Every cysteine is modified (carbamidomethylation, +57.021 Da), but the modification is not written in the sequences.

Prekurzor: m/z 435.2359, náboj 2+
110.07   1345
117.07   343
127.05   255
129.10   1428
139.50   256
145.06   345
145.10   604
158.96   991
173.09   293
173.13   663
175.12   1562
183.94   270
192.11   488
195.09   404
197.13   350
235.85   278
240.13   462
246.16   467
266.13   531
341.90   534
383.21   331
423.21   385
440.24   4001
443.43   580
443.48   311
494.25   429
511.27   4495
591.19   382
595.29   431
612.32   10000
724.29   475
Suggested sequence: GSITAGHAR (prob. 0.99)
Modified residues: none
Elemental formula: C35H60N14O12
Cleavages seen: 7 of 8
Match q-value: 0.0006
Protein match: ParB-like partition protein (HMPREF9195_00251, A0AA87NSZ4)
Location: 218-226
Order not fixed by the main ion series: G1-S2
Peaks accounted for: y6+ 612.32, y5+ 511.27, y4+ 440.24, y1+ 175.12, immonium H 110.07, TA-CO internal 145.10, AGH internal 266.13, y2+ 246.16, b3-H2O+ 240.13, y6-NH3+ 595.29, y5-NH3+ 494.25, GH internal 195.09, y4-NH3+ 423.21, b2+ 145.06, a2+ 117.07, y3+ 383.21, TA internal 173.09, b2-H2O+ 127.05

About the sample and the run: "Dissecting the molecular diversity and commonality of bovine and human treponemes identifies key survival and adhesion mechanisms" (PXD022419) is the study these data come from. Conditions of this sample: organism: Treponema sp. T19; material: cell pellet. Digestion protease: trypsin. The peptides were measured on Q Exactive.